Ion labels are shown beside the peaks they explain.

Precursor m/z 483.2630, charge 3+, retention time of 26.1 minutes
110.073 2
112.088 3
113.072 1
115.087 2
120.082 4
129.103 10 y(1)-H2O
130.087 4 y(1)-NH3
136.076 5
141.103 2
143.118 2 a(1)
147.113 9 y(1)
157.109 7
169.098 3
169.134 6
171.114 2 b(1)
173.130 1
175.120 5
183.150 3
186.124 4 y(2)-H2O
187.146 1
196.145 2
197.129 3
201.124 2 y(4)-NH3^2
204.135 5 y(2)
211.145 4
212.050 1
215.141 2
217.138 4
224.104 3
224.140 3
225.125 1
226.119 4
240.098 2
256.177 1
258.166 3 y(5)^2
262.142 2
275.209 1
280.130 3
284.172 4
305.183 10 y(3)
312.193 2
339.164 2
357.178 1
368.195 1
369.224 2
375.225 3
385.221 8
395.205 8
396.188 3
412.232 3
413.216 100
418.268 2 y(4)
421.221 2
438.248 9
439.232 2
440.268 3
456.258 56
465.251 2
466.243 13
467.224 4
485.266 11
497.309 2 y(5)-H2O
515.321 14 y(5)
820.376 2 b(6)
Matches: {"(cam)-IMEKC(cam)TLPLTGK": "65%", "IMEK(cam)C(cam)TLPLTGK": "15%"}
Localization is not certain.
Observed mass: 1446.767 Da

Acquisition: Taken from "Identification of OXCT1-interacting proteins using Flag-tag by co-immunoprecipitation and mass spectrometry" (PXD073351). Sample species: Homo sapiens. Experimental condition: strain: Huh7; material: cells; extract: Flag immunoprecipitate, in-gel trypsin digest. The enzyme used for digestion was trypsin. Setup: Q Exactive HF-X, HCD.